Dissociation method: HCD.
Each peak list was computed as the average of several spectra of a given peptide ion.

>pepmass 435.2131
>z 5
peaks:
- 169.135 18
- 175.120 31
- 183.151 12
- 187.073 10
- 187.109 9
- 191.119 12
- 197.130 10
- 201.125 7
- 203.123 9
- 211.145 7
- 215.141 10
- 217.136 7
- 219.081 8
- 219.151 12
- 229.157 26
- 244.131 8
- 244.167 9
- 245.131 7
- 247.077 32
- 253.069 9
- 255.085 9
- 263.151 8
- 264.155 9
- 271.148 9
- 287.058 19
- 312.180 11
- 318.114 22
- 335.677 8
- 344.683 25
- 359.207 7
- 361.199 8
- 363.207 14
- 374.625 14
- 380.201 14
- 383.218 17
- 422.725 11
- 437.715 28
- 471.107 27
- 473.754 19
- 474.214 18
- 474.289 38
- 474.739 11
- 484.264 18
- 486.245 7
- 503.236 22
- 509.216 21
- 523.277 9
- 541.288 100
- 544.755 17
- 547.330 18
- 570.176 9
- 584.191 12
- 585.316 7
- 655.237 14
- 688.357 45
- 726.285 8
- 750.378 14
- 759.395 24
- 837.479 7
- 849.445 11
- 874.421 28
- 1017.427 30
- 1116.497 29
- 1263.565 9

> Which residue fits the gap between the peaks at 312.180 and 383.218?
The separation is 71.038, consistent with alanine (A) at residue mass 71.037.

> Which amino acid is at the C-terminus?
R = arginine.

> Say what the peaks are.
m/z 175.120: y1
m/z 187.073: internal-DA
m/z 219.081: internal-MD-CO
m/z 247.077: internal-MD
m/z 271.148: y5^2
m/z 312.180: y2
m/z 318.114: internal-MDA
m/z 335.677: y6-H2O^2
m/z 344.683: y6^2
m/z 363.207: b3
m/z 380.201: y7^2
m/z 383.218: y3
m/z 437.715: y8^2
m/z 484.264: y4
m/z 503.236: y9^2
m/z 523.277: y5-H2O
m/z 541.288: y5
m/z 547.330: b5
m/z 688.357: y6
m/z 759.395: y7
m/z 874.421: y8

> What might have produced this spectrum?
KYAALC[+57.0215]DVFVMDAFGTAHR
Estimated probability: 99%

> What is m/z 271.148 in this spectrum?
The signal at m/z 271.148 corresponds to y5^2, namely the last 5 residues (GTAHR), charge 2+.

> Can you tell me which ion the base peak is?
Ion y5 is the peak at m/z 541.288: the last 5 residues (GTAHR), charge 1+.

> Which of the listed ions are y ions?
y1, y2, y3, y4, y5, y6, y7, y8 and y9.

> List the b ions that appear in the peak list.
b3 and b5.